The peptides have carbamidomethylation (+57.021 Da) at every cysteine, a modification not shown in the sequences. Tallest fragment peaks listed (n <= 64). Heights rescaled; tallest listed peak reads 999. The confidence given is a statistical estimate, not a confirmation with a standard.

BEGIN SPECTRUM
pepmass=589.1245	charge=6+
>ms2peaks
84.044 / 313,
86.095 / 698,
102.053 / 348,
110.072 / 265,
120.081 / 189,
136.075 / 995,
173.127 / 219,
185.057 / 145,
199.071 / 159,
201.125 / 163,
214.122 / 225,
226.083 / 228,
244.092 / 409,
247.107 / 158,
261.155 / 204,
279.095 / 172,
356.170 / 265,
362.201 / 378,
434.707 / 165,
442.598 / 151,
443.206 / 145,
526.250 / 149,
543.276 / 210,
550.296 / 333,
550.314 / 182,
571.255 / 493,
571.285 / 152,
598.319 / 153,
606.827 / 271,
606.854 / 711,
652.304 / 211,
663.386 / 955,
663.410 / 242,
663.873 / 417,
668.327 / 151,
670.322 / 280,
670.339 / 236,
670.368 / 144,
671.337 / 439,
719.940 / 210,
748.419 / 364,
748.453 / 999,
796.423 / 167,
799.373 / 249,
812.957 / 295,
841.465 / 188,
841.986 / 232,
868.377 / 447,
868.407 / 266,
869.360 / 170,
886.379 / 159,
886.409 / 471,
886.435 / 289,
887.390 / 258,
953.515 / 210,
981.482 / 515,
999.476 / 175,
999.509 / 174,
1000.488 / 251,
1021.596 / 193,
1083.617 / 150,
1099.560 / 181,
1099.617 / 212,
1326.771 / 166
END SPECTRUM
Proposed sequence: FAHTNVESLVNEYDDNGEGIILFRPSHLTNK [confident]
Molecular formula: C156H237N43O51; Calculated monoisotopic mass: 3528.7274 Da; Precursor error: -6.8 ppm; Matched intensity: 65%; Protein match: Protein disulfide-isomerase A3 (PDIA3, P30101); Order not fixed by the main ion series: F1-H3, T4-N5, V10-E12, Y13-N16, F23-R24, P25-L28, N30-K31
Ions assigned:
748.453	y13 2+
136.075	immonium Y
663.386	y11 2+
606.854	y10 2+
86.095	immonium L/I
981.482	b9-H2O
571.255	b5
886.409	b8
671.337	b12 2+
244.092	NE internal
362.201	y3
102.053	immonium E
550.296	y9 2+
84.044	immonium E-H2O
812.957	y14 2+
868.407	b8-H2O
110.072	immonium H
356.170	b3
799.373	b7
670.339	b6
226.083	NE-H2O internal
173.127	SL-CO internal
1099.617	y9
719.940	y12 2+
261.155	y2
120.081	immonium F
841.465	y15 2+
999.476	b9
279.095	YD internal
796.423	y7
434.707	b8-H2O 2+
201.125	SL internal
442.598	y11 3+

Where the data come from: Sample species: Homo sapiens. Recorded for this sample: material: induced pluripotent stem cells; strain: 32R1-P32. Digested with trypsin. Data were collected on TripleTOF 5600.